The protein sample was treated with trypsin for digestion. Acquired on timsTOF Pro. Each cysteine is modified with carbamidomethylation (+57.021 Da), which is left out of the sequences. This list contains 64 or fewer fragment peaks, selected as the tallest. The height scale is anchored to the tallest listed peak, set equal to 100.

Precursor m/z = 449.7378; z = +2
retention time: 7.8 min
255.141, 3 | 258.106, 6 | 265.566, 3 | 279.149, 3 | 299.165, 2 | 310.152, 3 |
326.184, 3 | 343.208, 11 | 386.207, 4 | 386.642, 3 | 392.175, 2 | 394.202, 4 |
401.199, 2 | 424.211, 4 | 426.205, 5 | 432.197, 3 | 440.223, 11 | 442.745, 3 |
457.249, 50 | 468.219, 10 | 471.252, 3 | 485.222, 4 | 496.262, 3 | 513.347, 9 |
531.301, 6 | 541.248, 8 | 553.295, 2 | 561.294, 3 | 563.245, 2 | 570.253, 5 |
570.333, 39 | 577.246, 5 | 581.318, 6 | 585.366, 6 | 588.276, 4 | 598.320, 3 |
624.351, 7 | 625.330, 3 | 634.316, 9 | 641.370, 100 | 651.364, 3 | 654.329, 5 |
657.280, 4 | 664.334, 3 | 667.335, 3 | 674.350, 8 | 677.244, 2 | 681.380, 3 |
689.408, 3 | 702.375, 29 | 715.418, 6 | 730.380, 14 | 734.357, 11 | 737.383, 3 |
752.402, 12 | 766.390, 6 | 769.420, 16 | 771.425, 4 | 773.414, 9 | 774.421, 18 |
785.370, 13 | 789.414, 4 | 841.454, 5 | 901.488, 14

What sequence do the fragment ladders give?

The precursor is at m/z 449.7378, its charge is 2+, and its neutral mass is 897.461 Da.

From a start of water plus a proton (19.018), the y ions read from the C-terminal end:
y? 343.208: +324.190 = a stretch that the mass alone does not identify
y? 457.249: +114.041 = N
y? 570.333: +113.084 = L/I
y? 641.370: +71.037 = A
y? 769.420: +128.050 = Q
Difference between MH+ and the last y ion: 129.05 = E

From these steps alone: EQALN<324.190>. L = Leu or Ile.

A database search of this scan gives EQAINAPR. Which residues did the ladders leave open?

Gap 324.190 -> APR (324.191)
Total: 897.467 Da calculated, 897.461 Da from the precursor.

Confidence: 99%
Labelled peaks: y3 (343.21), y4 (457.25), y5 (570.33), y6 (641.37), y7 (769.42), b2 (258.11), y2-NH3 (255.14), y3-NH3 (326.18), y4-NH3 (440.22), y6-NH3 (624.35), y7-NH3 (752.40), b4-H2O (424.21)